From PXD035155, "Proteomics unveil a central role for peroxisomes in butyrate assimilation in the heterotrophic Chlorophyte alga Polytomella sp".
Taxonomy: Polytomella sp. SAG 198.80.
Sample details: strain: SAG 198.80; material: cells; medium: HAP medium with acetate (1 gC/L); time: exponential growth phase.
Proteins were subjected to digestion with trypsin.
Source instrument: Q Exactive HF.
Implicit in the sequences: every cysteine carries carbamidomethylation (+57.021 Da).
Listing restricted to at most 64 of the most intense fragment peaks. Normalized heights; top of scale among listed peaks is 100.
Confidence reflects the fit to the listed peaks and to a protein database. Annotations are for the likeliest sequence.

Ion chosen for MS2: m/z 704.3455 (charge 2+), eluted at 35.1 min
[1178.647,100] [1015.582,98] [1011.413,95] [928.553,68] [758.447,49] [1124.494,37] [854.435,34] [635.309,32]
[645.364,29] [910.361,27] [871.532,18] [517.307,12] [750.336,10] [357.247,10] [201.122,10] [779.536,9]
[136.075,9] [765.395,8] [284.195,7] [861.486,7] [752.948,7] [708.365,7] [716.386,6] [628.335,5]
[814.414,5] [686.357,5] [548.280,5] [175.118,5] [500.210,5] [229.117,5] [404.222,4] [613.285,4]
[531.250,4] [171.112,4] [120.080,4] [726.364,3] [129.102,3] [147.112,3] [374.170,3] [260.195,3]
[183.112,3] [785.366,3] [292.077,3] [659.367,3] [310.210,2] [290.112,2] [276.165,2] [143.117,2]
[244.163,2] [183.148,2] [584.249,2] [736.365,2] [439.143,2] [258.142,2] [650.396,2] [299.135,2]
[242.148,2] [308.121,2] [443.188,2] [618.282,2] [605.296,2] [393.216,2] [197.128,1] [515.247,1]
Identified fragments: 120.080 imm F, 143.117 a2, 171.112 b2, 175.118 y1, 284.195 b3, 374.170 internal PFE, 531.250 y4-NH3, 548.280 y4, 618.282 y5-NH3, 635.309 y5, 750.336 y6, 910.361 y7, 1011.413 y8, 1124.494 y9
Peptide: GILITCDSPFER
Match confidence: 99%
Elemental formula: C61H98N16O20S
Monoisotopic mass: 1406.6864 Da
Intensity explained: 29%
Backbone bonds with an ion: 8 of 11
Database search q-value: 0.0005
Residues the ladder does not order: G1-I2, P9-E11